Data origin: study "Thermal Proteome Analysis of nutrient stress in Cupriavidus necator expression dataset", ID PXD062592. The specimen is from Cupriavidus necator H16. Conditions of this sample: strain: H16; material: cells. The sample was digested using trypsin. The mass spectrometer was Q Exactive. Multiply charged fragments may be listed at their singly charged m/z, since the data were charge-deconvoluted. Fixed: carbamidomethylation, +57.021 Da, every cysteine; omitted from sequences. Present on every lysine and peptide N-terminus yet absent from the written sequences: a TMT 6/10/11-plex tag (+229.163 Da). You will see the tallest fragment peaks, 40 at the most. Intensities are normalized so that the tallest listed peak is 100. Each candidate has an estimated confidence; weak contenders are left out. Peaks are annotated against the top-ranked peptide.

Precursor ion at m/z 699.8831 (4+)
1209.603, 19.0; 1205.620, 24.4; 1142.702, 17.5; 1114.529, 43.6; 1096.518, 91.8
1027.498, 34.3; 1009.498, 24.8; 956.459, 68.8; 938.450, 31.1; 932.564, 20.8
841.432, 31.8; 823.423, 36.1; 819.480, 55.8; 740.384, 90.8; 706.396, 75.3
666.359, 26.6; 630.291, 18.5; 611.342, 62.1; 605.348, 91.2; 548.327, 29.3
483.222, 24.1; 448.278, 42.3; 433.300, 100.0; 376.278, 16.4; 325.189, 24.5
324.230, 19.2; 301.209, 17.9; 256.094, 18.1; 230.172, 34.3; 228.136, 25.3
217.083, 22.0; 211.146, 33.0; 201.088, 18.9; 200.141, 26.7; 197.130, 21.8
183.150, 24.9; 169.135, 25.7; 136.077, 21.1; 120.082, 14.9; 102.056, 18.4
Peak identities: [(433.300, "y2"), (1096.518, "b8-18"), (605.348, "y4"), (740.384, "b4"), (706.396, "y5"), (956.459, "b6"), (611.342, "b3"), (819.480, "y6"), (1114.529, "b8"), (448.278, "b2"), (823.423, "b5-18"), (230.172, "whole tag"), (1027.498, "b7"), (211.146, "internal PL"), (841.432, "b5"), (938.450, "b6-18"), (548.327, "y3"), (200.141, "internal IN-28"), (228.136, "internal IN"), (183.150, "internal PL-28"), (325.189, "internal INP"), (217.083, "internal TD"), (136.077, "Imm-Y"), (932.564, "y7"), (324.230, "internal PLI"), (1209.603, "b9-18"), (201.088, "internal AE"), (102.056, "Imm-E"), (301.209, "b1"), (1142.702, "y9"), (376.278, "y1"), (120.082, "Imm-F")]
Best candidate: AFYETDASLAEINPLILTGDGK
Estimated confidence: confident, 99%
Theoretical neutral mass: 2795.4999 Da
Precursor mass error: +1.2 ppm
Matched intensity: 87%
Bonds covered: 16 of 21
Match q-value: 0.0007
Protein: Succinate--CoA ligase [ADP-forming] subunit beta (sucC, Q0KE75)
Residues: 187-208
Protein's organism: Cupriavidus necator
Precursor neutral mass: 2795.503 Da